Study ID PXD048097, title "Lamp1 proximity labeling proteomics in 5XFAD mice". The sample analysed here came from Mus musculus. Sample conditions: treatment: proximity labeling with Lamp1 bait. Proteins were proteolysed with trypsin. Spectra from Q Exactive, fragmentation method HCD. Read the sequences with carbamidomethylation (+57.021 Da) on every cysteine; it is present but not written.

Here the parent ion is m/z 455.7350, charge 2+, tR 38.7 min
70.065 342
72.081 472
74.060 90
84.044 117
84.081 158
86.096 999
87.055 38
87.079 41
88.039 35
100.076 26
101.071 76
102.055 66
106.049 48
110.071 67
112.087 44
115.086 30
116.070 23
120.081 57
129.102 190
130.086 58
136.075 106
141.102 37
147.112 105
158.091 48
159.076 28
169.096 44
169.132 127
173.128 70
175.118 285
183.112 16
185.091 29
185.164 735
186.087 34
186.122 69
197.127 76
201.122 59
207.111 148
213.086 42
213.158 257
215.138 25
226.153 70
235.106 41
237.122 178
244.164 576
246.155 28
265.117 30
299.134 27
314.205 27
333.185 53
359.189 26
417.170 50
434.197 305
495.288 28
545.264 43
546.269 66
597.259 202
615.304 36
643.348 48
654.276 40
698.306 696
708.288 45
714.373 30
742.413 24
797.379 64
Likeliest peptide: LVTYGSDR (prob. 99%)
Molecular formula: C39H63N11O14; Theoretical neutral mass: 909.4556 Da; Precursor mass error: -0.2 ppm; Protein's organism: Mus musculus
Annotated peaks:
175.118 → y1
434.197 → y4
597.259 → y5
299.134 → y5²⁺
698.306 → y6
797.379 → y7
213.158 → b2
314.205 → b3
158.091 → y1-NH3
417.170 → y4-NH3
185.164 → a2
173.128 → internal-VT-CO
183.112 → internal-VT-H2O
201.122 → internal-VT
237.122 → internal-TY-CO
265.117 → internal-TY
72.081 → imm V
74.060 → imm T
86.096 → imm L/I
88.039 → imm D
112.087 → imm R-NH3
136.075 → imm Y